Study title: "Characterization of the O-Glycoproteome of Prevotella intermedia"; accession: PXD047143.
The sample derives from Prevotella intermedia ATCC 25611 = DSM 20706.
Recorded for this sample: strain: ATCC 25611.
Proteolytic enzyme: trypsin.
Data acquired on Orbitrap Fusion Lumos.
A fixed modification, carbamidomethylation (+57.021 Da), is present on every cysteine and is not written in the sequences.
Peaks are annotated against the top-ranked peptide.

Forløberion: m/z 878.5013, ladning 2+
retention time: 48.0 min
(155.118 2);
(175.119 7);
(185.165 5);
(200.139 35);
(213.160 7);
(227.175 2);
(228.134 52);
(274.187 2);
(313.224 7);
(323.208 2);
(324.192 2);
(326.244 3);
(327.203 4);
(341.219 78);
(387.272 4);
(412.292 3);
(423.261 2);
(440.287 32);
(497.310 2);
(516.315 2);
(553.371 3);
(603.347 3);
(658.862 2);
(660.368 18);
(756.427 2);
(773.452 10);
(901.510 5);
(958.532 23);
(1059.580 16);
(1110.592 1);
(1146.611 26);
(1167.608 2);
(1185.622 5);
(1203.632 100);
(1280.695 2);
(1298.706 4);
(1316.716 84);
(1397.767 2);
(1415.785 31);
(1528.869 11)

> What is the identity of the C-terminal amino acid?
R (arginine).

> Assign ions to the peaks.
| m/z | ion |
|---|---|
| 175.119 | y1+ +R |
| 274.187 | y2+ +V |
| 387.272 | y3+ +L |
| 516.315 | y4+ +E |
| 603.347 | y5+ +S |
| 660.368 | y6+ +G |
| 773.452 | y7+ +I |
| 901.510 | y8+ +Q |
| 958.532 | y9+ +G |
| 1059.580 | y10+ +T |
| 1146.611 | y11+ +S |
| 1203.632 | y12+ +G |
| 1316.716 | y13+ +I |
| 658.862 | y13++ |
| 1415.785 | y14+ +V |
| 1528.869 | y15+ +L |
| 228.134 | b2+ +NI |
| 341.219 | b3+ +L |
| 440.287 | b4+ +V |
| 553.371 | b5+ +I |
| 756.427 | y7-NH3+ |
| 1185.622 | y12-H2O+ |
| 1298.706 | y13-H2O+ |
| 1397.767 | y14-H2O+ |
| 323.208 | b3-H2O+ |
| 324.192 | b3-NH3+ |
| 423.261 | b4-NH3+ |
| 200.139 | a2+ |
| 313.224 | a3+ |
| 412.292 | a4+ |
| 185.165 | internal LV-CO |
| 213.160 | internal LV |
| 227.175 | internal IL |
| 326.244 | internal ILV |

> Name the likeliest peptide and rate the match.
NILVIGSTGQIGSELVR
Confidence: high, 99%

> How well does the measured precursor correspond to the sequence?
Expected m/z 878.5018; deviation -0.6 ppm.

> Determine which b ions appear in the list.
b2, b3, b4 and b5.